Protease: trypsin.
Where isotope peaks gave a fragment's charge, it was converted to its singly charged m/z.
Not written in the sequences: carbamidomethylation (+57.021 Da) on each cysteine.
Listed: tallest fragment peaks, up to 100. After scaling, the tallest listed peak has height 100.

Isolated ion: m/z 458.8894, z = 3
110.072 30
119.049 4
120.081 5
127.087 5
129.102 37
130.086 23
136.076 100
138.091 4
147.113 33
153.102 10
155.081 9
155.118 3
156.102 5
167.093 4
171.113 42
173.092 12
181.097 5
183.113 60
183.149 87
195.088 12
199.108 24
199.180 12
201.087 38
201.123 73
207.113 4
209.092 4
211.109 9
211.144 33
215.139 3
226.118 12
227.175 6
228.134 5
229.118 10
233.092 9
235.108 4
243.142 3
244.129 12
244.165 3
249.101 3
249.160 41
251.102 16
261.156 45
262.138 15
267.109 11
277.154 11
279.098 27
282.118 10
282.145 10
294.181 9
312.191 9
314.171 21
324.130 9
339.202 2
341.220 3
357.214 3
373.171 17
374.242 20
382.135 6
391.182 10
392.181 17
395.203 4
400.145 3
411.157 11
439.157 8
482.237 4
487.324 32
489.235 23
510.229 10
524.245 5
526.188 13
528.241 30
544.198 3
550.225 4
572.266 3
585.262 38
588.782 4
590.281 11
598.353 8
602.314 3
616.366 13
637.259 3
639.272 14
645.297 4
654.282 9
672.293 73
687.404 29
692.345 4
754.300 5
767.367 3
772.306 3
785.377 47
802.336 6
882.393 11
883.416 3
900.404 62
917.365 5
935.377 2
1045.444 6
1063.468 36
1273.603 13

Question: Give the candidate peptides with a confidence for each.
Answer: TPLYDLSGHEDK
Chance of being right: 99%
Runners-up: n/a

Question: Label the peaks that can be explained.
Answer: 147.113 = y1 +K; 262.138 = y2 +D; 391.182 = y3 +E; 528.241 = y4 +H; 585.262 = y5 +G; 672.293 = y6 +S; 785.377 = y7 +L; 900.404 = y8 +D; 1063.468 = y9 +Y; 588.782 = y10++ +L; 1273.603 = y11 +P; 199.108 = b2 +TP; 312.191 = b3 +L; 590.281 = b5 +YD; 129.102 = y1-H2O; 130.086 = y1-NH3; 244.129 = y2-H2O; 373.171 = y3-H2O; 510.229 = y4-H2O; 654.282 = y6-H2O; 767.367 = y7-H2O; 882.393 = y8-H2O; 181.097 = b2-H2O; 294.181 = b3-H2O; 572.266 = b5-H2O; 171.113 = a2; 167.093 = internal GH-CO; 183.113 = internal LS-H2O; 183.149 = internal PL-CO; 195.088 = internal GH; 201.123 = internal LS; 211.144 = internal PL; 229.118 = internal DL; 249.160 = internal LY-CO; 251.102 = internal YD-CO; 267.109 = internal HE; 277.154 = internal LY; 279.098 = internal YD; 282.118 = internal SGH; 324.130 = internal GHE; 382.135 = internal HED; 392.181 = internal LYD; 395.203 = internal LSGH; 439.157 = internal GHED; 489.235 = internal PLYD; 602.314 = internal PLYDL; 110.072 = H immonium; 136.076 = Y immonium